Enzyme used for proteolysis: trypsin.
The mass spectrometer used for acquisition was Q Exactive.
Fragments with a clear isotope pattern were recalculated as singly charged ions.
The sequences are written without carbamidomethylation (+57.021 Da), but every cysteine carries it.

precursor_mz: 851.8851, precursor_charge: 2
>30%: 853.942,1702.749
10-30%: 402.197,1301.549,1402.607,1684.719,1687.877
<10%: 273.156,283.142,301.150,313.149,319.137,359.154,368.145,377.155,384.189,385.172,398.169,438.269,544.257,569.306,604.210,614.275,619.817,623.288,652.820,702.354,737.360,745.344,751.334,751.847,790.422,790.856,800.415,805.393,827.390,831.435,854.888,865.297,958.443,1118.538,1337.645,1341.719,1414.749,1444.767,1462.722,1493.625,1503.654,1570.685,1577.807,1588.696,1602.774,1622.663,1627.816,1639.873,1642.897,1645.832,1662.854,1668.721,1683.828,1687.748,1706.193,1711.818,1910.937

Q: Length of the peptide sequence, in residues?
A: 14 residues long.

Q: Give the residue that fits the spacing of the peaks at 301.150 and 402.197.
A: A difference of 101.047 is observed; it matches threonine (T), residue mass 101.048.

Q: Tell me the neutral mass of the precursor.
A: A neutral mass of 1701.756 Da follows from (m/z − 1.00728) × 2.

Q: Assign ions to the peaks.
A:
precursor: 1702.749
y11: 1402.607
y10: 1301.549
b4: 402.197
b3: 301.150
b4-H2O: 384.189
y4: 569.306
b4-NH3: 385.172
y13: 1588.696
y6: 827.390
y12^2: 751.334
y3: 438.269
internal-PDMME: 604.210
a3: 273.156
b3-H2O: 283.142
y7: 958.443
y13-H2O: 1570.685
b6: 614.275

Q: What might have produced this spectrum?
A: NSVTPDMMEEMYKK
Probability: 99%

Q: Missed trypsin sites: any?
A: Yes, 1; the enzyme did not cut after K13.